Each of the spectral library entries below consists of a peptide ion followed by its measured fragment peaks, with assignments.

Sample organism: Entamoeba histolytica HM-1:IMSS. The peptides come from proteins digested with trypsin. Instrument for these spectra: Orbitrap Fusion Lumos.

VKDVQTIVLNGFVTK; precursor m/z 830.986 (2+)
183.149 5
185.165 7
186.123 5
187.108 6
187.144 46 int TI-CO
200.139 10 int VQ-CO
201.123 10 int VT
214.119 5
215.139 29 int TI
226.118 5
228.134 12 int VQ
228.171 22 b2
229.118 6
230.149 5 y2-H2O
243.134 7
244.213 100
248.161 25 y2
272.124 9
300.203 15
325.187 6 b3-H2O
343.162 7 int DVQ
343.198 31 b3
347.229 11 y3
363.188 5
371.193 25
391.202 5
414.271 7 a4
426.199 6
442.266 14 b4
444.210 5 int DVQT
454.230 6
539.282 6
546.288 5
551.318 12 y5
570.324 6 b5
665.361 19 y6
671.372 5 b6
677.311 6
768.498 7
773.421 5
778.446 24 y7
781.453 9 y14++
784.458 9 b7
800.406 11
803.407 5
822.484 5
859.413 14
877.514 30 y8
883.526 9 b8
886.497 5
990.599 18 y9
996.610 5 b9
1049.467 5
1082.531 8
1091.646 32 y10
1123.648 5
1138.574 6
1139.074 9
1167.677 6 b11
1202.687 10 y11-NH3
1219.707 26 y11
1318.775 10 y12
1416.780 5 y13-NH3
1433.801 26 y13
Probability: 0.99

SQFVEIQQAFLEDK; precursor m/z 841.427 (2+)
169.097 7
175.119 4
181.061 17
188.103 4 a2
195.076 4
197.129 4
198.087 4 b2-H2O
199.071 9 b2-NH3
201.123 5 int VE-CO
211.145 4
213.087 13
215.139 4 int EI-CO
216.098 100 b2
219.149 15 int FV-CO
229.119 7 int VE
231.098 4
242.150 5 int IQ
243.134 4 int EI
244.213 26
247.144 11 int FV
257.125 4 int QQ
262.140 11 y2
268.166 7
300.203 12
311.136 4
318.145 4
326.171 4
344.182 4
346.140 6 b3-NH3
363.166 47 b3
373.171 8 y3-H2O
376.187 10 int FVE
391.183 9 y3
434.241 4 a4
458.202 4
462.236 7 b4
504.268 15 y4
570.290 6
591.276 6 b5
626.315 5
651.335 20 y5
669.354 4
717.355 4
722.371 18 y6
741.339 4
742.341 4
777.809 14
833.408 7 y7-NH3
850.430 14 y7
857.371 5
960.475 6 b8
961.464 14 y8-NH3
970.453 6
978.489 19 y8
1069.525 5
1070.524 7
1091.572 23 y9
1169.597 3
1202.602 5 y10-H2O
1220.615 39 y10
1319.683 25 y11
1336.685 6
1337.685 15
1466.753 20 y12
Probability: 0.99

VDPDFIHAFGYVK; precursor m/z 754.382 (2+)
159.092 20
169.097 15
173.129 12
175.119 11
183.149 5
185.092 16 int DP-CO
185.140 5
187.108 23 a2
187.144 10
193.097 7 int GY-CO
197.129 4
201.124 6
209.103 6 int HA
213.087 70 int DP
215.103 21 b2
215.139 7
221.092 5 int GY
228.134 4
233.165 7
244.213 59
246.181 24 y2
300.203 33
314.219 5
328.114 13 int DPD
332.160 6
340.198 8
360.156 59 int PDF
409.245 5 y3
411.221 12 y7++
443.217 5
445.245 14
466.267 20 y4
473.239 10 int PDFI
475.182 11 int DPDF
510.751 11
541.295 20 y9++
574.249 11 b5
576.256 11
582.306 9
598.808 11 y10++
610.297 16 int PDFIH
613.334 28 y5
638.333 5 y11-H2O++
647.335 100 y11++
675.323 15
681.336 18 b12++
684.370 43 y6
687.336 5 b6
704.849 11 y12++
821.430 96 y7
828.403 10
836.408 6
885.425 15
934.516 30 y8
1020.492 10
1048.486 28
1081.584 22 y9
1099.521 4 b10
1119.555 5
1147.559 17
1196.608 22 y10
1235.599 5
1262.586 7 b11
1293.662 27 y11
Probability: 0.99

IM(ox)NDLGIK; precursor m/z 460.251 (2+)
102.055 9
110.071 13
120.081 22
129.102 49 y1-H2O
130.086 35 y1-NH3
133.043 33
136.076 30
141.102 9
147.113 60 y1
161.038 6
169.097 6
169.134 6
173.128 5
175.119 15
180.102 33
187.090 8
189.087 7
195.077 5
197.128 7 b2-CH4SO
199.181 28
201.087 8
201.123 9
215.085 28
217.082 5
221.145 7
229.155 24
232.111 100
237.135 9
244.213 30
246.127 9
246.181 10
260.106 10
260.197 21 y2
261.126 5 b2
272.172 15
273.134 6
300.203 16
301.129 25
317.218 10 y3
327.145 6
343.197 5
360.224 15
365.193 14
371.708 5
374.150 6
377.113 5
389.239 5
400.182 8
415.172 15
417.901 5
428.250 10 p-CH4SO++
430.302 15 y4
492.224 7
514.241 7
546.302 14
643.321 9
659.372 31 y6
660.345 42
692.338 35
704.380 6
742.408 27 y7-CH4SO
759.414 11
805.426 13
806.407 35 y7
Probability: 0.99

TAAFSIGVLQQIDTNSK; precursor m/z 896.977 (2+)
173.092 43 b2
191.118 7 int AF-CO
199.108 7
201.124 4 int SI
214.087 4
219.113 6 int AF
226.118 4 b3-H2O
234.145 8 y2
235.108 6 int FS
242.150 5 int LQ
244.129 57 b3
244.213 12
257.125 4 int QQ
258.144 4 int SIG
270.180 4 int IGV
286.140 4
288.134 8 int AFS-H2O
290.150 4 int AAF
300.203 4
306.145 7 int AFS
313.150 11
331.161 6 y3-NH3
337.186 5
348.188 8 y3
355.198 11
359.172 4
363.203 9 a4
370.208 6 int LQQ
373.187 3 b4-H2O
391.198 9 b4
398.240 4 int GVLQ
426.235 18
442.209 8
449.235 20 y4
460.220 12 b5-H2O
478.230 9 b5
526.296 4
555.291 4
564.262 37 y5
573.302 5
582.322 4
630.326 6 b7-H2O
639.382 5
648.327 4
677.345 20 y6
729.392 5 b8-H2O
787.395 5 y7-H2O
788.377 9 y7-NH3
805.403 20 y7
915.450 5 y8-H2O
916.437 18 y8-NH3
933.462 27 y8
1028.546 4 y9-H2O
1029.525 4 y9-NH3
1046.547 58 y9
1145.613 18 y10
1184.636 4 y11-H2O
1185.612 11 y11-NH3
1202.637 100 y11
1315.721 27 y12
1385.727 4 y13-NH3
1402.753 31 y13
1549.814 8 y14
1620.849 4 y15
Probability: 0.99